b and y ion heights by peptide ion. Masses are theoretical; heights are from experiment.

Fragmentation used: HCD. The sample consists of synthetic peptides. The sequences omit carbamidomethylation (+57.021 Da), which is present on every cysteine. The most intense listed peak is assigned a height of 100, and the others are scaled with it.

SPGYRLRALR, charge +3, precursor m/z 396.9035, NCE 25
175.12 35 y1
185.09 35 b2
242.11 4 b3
314.72 17 y5++
359.24 22 y3
392.77 4 y6++
415.74 26 b7++
451.25 9 b8++
474.30 9 y7++
502.81 100 y8++
507.80 26 b9++
551.34 39 y9++

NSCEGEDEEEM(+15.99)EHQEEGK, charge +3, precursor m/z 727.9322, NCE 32
147.11 10 y1
202.08 61 b2
204.13 62 y2
333.18 26 y3
362.11 23 b3
462.22 27 y4
590.28 36 y5
631.25 23 y10++
695.78 43 y11++
727.34 84 y6
753.29 66 y12++
817.81 18 y13++
846.32 100 y14++
856.38 25 y7
910.84 56 y15++
990.86 26 y16++
1003.41 26 y8
1261.50 21 y10

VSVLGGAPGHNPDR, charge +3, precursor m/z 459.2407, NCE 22
175.12 3 y1
187.11 15 b2
286.18 9 b3
387.20 3 y3
396.69 22 y7++
399.26 5 b4
432.21 3 y8++
460.72 14 y9++
489.23 100 y10++
501.24 3 y4
545.77 76 y11++
595.31 38 y12++
638.30 16 y5
638.82 42 y13++
695.32 1 y6
792.37 11 y7
977.45 3 y10

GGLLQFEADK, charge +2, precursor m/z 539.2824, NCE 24
147.11 5 y1
228.13 60 b3
262.14 7 y2
333.18 11 y3
341.22 26 b4
369.18 3 y6++
425.72 25 y7++
462.22 13 y4
469.28 9 b5
482.26 11 y8++
510.77 2 y9++
609.29 60 y5
616.35 4 b6
737.35 100 y6
745.39 3 b7
816.43 2 b8
850.43 64 y7
931.45 2 b9
963.51 3 y8